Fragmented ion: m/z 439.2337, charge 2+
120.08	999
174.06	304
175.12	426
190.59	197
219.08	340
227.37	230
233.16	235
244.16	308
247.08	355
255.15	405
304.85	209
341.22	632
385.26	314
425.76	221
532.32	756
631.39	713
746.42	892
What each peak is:
- 175.12: y_1 +R
- 385.26: y_3 +LP
- 532.32: y_4 +F
- 631.39: y_5 +V
- 746.42: y_6 +D
- 247.08: b_2 +MD
- 255.15: y_2-NH3
- 219.08: a_2
- 120.08: imm F
Potential peptides:
1) MDVFLPR (prob. 0.99)
Elemental formula: C40H64N10O10S | Bond coverage: 5 of 6 | Species: Homo sapiens | Neutral mass: 876.453 Da | Order not shown by the fragments: L5-P6

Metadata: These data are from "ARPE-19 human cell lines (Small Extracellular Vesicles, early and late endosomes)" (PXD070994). The sample was sourced from Homo sapiens. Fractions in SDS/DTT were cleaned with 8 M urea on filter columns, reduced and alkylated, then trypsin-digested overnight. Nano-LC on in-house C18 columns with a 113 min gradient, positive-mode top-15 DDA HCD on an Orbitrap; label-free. Sample details: strain: ARPE-19; material: small extracellular vesicles. The enzyme used for digestion was trypsin. What were the spectra measured on? Q Exactive HF.